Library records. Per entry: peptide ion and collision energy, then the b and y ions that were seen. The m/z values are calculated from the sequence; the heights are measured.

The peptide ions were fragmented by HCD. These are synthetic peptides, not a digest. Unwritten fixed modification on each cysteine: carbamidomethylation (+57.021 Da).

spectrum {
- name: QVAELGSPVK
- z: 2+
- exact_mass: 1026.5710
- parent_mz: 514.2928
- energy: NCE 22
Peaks
147.1128 = 1200 y1
228.1343 = 3101 b2
246.1812 = 100 y2
299.1714 = 600 b3
343.2340 = 1700 y3
365.2107 = 300 y7++
400.7292 = 1801 y8++
428.2140 = 400 b4
430.2660 = 1400 y4
487.2875 = 10000 y5
541.2980 = 300 b5
600.3715 = 7900 y6
729.4141 = 2500 y7
800.4512 = 8301 y8
881.4727 = 100 b9
899.5197 = 400 y9
}

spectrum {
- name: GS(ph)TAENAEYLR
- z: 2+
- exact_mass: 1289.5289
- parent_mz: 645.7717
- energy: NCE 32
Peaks
175.1190 = 2200 y1
225.0271 = 100 b2
288.2030 = 1300 y2
451.2664 = 3301 y3
580.3090 = 4700 y4
651.3461 = 6602 y5
765.3890 = 10000 y6
894.4316 = 9502 y7
965.4687 = 7100 y8
1066.5164 = 400 y9
}

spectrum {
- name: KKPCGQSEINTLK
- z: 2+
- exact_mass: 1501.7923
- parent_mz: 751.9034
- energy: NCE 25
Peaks
147.1128 = 200 y1
257.1972 = 2400 b2
260.1969 = 200 y2
361.2445 = 200 y3
475.2875 = 400 y4
588.3715 = 200 y5
622.3086 = 600 b11++
623.8085 = 10000 y11++
678.8506 = 2000 b12++
687.8559 = 4099 y12++
804.4462 = 200 y7
989.5262 = 400 y9
1028.5193 = 200 b9
1142.5623 = 200 b10
1149.5569 = 300 y10
1246.6096 = 6299 y11
1356.6940 = 200 b12
}

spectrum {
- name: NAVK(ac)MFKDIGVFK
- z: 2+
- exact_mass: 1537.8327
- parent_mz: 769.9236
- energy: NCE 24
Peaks
147.1128 = 1899 y1
186.0873 = 2700 b2
285.1557 = 4299 b3
294.1812 = 7002 y2
393.2496 = 500 y3
450.2711 = 2400 y4
455.2613 = 3501 b4
563.3552 = 7402 y5
573.8024 = 500 b10++
586.3018 = 1801 b5
623.3367 = 1300 b11++
627.8494 = 5801 y10++
677.3836 = 10000 y11++
678.3821 = 1600 y6
712.9022 = 2600 y12++
733.3702 = 1899 b6
806.4771 = 2300 y7
953.5455 = 4399 y8
976.4921 = 7798 b8
1084.5859 = 7202 y9
1089.5762 = 2200 b9
1146.5975 = 2300 b10
1245.6660 = 5498 b11
1254.6915 = 7002 y10
1353.7599 = 1300 y11
1392.7344 = 1500 b12
}

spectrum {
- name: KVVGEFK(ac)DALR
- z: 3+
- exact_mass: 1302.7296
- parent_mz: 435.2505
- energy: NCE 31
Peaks
175.1190 = 1801 y1
228.1707 = 200 b2
288.2030 = 900 y2
322.6899 = 700 y5++
327.2391 = 800 b3
359.2401 = 3501 y3
384.2605 = 300 b4
396.2242 = 700 y6++
474.2671 = 10000 y4
513.3031 = 1600 b5
644.3726 = 2700 y5
660.3715 = 1000 b6
791.4410 = 600 y6
977.5051 = 200 y8
}

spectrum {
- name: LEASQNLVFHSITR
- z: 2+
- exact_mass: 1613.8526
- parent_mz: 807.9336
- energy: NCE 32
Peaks
175.1190 = 1400 y1
243.1339 = 5400 b2
276.1666 = 1000 y2
314.1711 = 1600 b3
389.2507 = 800 y3
401.2031 = 300 b4
476.2827 = 3301 y4
529.2617 = 200 b5
543.8063 = 700 y9++
607.8356 = 200 y10++
613.3416 = 5098 y5
643.3046 = 600 b6
651.3517 = 1600 y11++
686.8702 = 2400 y12++
751.3915 = 800 y13++
756.3887 = 600 b7
760.4100 = 10000 y6
855.4570 = 200 b8
859.4785 = 7998 y7
972.5625 = 3601 y8
1086.6055 = 5000 y9
1139.5844 = 200 b10
1214.6641 = 1801 y10
1226.6165 = 200 b11
1301.6960 = 2400 y11
1372.7332 = 2400 y12
1501.7758 = 200 y13
}